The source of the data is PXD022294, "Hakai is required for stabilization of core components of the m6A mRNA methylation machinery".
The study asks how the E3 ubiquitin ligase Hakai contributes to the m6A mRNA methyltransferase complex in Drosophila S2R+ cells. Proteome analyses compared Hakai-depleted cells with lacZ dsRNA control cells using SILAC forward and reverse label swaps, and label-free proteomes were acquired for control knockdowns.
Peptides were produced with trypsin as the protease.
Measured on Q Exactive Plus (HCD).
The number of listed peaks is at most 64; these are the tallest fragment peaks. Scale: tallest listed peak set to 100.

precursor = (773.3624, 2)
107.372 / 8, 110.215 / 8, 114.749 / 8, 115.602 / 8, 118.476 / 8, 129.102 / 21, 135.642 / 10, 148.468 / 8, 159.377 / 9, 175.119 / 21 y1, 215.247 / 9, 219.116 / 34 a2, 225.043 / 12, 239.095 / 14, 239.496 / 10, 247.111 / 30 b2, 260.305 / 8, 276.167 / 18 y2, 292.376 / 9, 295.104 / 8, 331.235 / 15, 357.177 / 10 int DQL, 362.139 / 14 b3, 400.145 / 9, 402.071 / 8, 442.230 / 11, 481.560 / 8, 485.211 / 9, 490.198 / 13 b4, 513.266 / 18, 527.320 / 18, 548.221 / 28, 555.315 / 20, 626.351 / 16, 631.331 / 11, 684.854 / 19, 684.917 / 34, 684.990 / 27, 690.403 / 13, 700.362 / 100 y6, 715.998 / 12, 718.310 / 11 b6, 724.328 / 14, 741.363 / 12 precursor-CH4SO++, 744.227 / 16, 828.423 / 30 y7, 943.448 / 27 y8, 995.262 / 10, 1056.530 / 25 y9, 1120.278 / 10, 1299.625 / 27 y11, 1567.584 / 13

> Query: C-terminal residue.
R, that is, arginine.

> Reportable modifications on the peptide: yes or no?
Yes, this peptide has oxidation on M1.

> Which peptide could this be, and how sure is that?
M[Oxidation]VDQLDQPPTETR 99%

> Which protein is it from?
Dicer-1 (Dcr-1, Q27IU2), residues 355 to 367.

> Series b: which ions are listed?
b2, b3, b4 and b6.

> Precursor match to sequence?
That is an error of -2.5 ppm, since the calculated m/z is 773.3643.